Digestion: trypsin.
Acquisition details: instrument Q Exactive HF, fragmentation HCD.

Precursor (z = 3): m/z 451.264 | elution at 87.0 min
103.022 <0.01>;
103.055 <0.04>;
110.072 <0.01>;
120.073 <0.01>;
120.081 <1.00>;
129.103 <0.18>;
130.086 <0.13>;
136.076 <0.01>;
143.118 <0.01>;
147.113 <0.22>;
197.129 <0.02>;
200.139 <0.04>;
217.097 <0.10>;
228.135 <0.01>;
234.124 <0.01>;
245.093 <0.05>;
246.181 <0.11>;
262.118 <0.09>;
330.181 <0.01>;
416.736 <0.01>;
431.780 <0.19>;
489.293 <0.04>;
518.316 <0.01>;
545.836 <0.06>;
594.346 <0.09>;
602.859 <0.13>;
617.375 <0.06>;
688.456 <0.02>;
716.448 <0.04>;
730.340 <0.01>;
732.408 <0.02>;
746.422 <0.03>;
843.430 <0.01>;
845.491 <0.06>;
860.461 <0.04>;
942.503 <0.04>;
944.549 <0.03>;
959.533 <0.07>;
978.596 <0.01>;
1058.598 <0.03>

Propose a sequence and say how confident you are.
{"FNLDTRFLVVK": 0.99}

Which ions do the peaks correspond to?
120.08 imm. F | 129.10 y1-H2O | 130.09 y1-NH3 | 147.11 y1 | 200.14 int(NL-CO) | 228.14 int(NL) | 234.12 a2 | 245.09 b2-NH3 | 246.18 y2 | 262.12 b2 | 431.78 y7++ | 489.29 y8++ | 545.84 y9++ | 594.35 y10-NH3++ | 602.86 y10++